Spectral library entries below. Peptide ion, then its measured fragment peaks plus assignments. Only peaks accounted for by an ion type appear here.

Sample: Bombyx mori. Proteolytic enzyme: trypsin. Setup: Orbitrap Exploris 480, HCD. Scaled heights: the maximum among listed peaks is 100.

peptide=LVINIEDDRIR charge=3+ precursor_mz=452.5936
```text
158.092[4] <y1-17>
175.119[33] <y1>
185.165[100] <a2>
200.139[22] <internal IN-28>
213.160[28] <b2>
222.656[17] <y3(2+)>
228.135[31] <internal IN>
280.170[29] <y4(2+)>
288.204[6] <y2>
337.683[8] <y5(2+)>
402.204[5] <y6(2+)>
444.305[12] <y3>
458.747[15] <y7(2+)>
507.256[15] <y8-17(2+)>
515.768[41] <y8(2+)>
542.307[5] <y4-17>
559.332[5] <y4>
563.802[5] <y9-17(2+)>
572.310[92] <y9(2+)>
621.844[22] <y10(2+)>
657.332[10] <y5-17>
785.392[4] <y6-18>
786.377[17] <y6-17>
803.404[5] <y6>
899.463[10] <y7-17>
1013.503[11] <y8-17>
```
Conf.: confident

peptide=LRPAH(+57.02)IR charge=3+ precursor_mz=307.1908
```text
110.071[36] <H immonium>
112.087[10] <R-17 immonium>
158.092[16] <y1-17>
175.119[100] <y1>
241.645[15] <y3(2+)>
253.165[13] <b2-17>
288.203[28] <y2>
325.692[17] <y5(2+)>
438.282[10] <b4>
650.374[21] <y5>
```
Conf.: probable

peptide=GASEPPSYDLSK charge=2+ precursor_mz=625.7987
```text
130.086[6] <y1-17>
136.076[20] <Y immonium>
147.113[9] <y1>
189.088[7] <internal SE-28>
198.088[26] <b3-18>
199.071[19] <internal SE-18>
216.098[20] <b3>
217.082[14] <internal SE>
234.145[6] <y2>
327.130[17] <b4-18>
347.229[5] <y3>
405.209[9] <y7(2+)>
453.733[45] <y8(2+)>
463.182[6] <internal PSYD>
560.236[15] <internal PPSYD>
673.320[6] <internal PPSYDL>
712.351[8] <y6>
809.405[36] <y7>
888.446[7] <y8-18>
906.458[100] <y8>
```
Conf.: confident